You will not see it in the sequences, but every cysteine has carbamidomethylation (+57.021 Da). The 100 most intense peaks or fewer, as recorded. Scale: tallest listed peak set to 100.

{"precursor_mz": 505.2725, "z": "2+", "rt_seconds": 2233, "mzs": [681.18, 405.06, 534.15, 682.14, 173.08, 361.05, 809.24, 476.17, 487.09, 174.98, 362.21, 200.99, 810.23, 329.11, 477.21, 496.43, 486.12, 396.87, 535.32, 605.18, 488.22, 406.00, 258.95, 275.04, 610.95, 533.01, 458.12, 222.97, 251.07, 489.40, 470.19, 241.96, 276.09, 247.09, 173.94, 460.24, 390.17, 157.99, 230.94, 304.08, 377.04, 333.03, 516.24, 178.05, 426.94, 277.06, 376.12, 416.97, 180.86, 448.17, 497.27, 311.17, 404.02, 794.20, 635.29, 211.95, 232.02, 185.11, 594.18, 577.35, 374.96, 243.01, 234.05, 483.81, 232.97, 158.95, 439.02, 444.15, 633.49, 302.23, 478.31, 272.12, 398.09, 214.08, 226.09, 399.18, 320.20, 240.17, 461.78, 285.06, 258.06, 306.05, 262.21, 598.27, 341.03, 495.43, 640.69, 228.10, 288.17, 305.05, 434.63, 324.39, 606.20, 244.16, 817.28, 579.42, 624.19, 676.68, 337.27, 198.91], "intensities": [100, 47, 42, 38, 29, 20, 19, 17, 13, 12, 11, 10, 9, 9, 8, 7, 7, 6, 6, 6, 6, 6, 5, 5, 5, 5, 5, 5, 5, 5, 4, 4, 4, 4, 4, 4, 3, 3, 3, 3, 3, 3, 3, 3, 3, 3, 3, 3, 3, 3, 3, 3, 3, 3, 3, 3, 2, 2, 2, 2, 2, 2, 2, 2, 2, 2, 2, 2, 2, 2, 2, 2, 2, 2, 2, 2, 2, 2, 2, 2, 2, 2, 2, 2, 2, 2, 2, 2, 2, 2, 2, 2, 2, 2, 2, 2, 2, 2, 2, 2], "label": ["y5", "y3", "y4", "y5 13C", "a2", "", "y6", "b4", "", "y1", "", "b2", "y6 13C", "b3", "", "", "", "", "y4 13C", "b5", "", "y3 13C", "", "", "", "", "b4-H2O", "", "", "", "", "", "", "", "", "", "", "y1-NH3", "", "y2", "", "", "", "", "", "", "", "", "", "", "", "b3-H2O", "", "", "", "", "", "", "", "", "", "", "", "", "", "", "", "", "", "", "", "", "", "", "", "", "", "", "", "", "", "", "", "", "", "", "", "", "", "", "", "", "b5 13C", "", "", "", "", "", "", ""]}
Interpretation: SLKFETER (very strong, 99%)
Modified residues: none
Elemental formula: C44H72N12O15
Calculated mass: 1008.5240 Da
Error: +6.4 ppm
Intensity explained: 58%
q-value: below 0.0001
Organism: Escherichia coli
Residues whose order the peaks leave open: S1-L2

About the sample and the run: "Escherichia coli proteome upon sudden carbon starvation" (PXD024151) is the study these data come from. Species of origin: Escherichia coli. Conditions of this sample: material: cells. For digestion, trypsin was used. These are CID spectra acquired on LTQ Orbitrap Elite. Fragment masses are of low resolution, good to about 0.5 m/z.